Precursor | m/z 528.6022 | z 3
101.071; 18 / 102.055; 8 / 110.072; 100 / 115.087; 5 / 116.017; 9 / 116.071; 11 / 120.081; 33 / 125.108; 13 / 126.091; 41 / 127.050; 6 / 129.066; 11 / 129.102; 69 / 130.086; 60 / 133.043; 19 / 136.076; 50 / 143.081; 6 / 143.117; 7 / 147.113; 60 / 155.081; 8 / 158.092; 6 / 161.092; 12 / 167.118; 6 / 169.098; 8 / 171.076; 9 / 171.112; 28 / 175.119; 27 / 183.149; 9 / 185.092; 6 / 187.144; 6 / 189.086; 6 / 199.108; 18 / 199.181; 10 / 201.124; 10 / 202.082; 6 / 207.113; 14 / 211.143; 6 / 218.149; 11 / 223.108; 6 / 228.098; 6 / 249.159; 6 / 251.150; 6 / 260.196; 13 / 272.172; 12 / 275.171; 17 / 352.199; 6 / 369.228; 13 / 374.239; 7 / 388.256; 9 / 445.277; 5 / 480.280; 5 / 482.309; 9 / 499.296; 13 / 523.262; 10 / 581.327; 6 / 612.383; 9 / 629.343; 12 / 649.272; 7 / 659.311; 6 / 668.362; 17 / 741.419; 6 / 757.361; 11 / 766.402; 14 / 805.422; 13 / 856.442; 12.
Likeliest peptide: [Acetyl]-KSFC[Carbamidomethyl]TIHSTGYLK
Assignment confidence: strong
PTMs: acetylation on the N-terminus and carbamidomethylation on C4 | Molecular formula: C71H110N18O21S | Calculated monoisotopic mass: 1582.7814 Da | Backbone bonds with an ion: 7 of 12 | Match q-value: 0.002 | Protein match: Basic helix-loop-helix ARNT-like protein 1 (BMAL1, O00327) | Taxon: Homo sapiens | Measured neutral mass: 1582.785 Da | Residues the ladder does not order: S2-I6, G10-Y11
Assignments: y1 +K 147.113, y2 +L 260.196, y4 +GY 480.280, y5 +T 581.327, y6 +S 668.362, y7 +H 805.422, b1 +[Acetyl]-K 171.112, y1-H2O 129.102, y1-NH3 130.086, a1 143.117, int ST-CO 161.092, int ST-H2O 171.076, int ST 189.086, int IH 251.150, int TIH 352.199, imm H 110.072, imm F 120.081, imm C(cam) 133.043, imm Y 136.076

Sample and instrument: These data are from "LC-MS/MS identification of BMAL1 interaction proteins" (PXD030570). The sample was prepared from Homo sapiens. Enzyme: trypsin. Note that the data were acquired on Q Exactive with HCD fragmentation.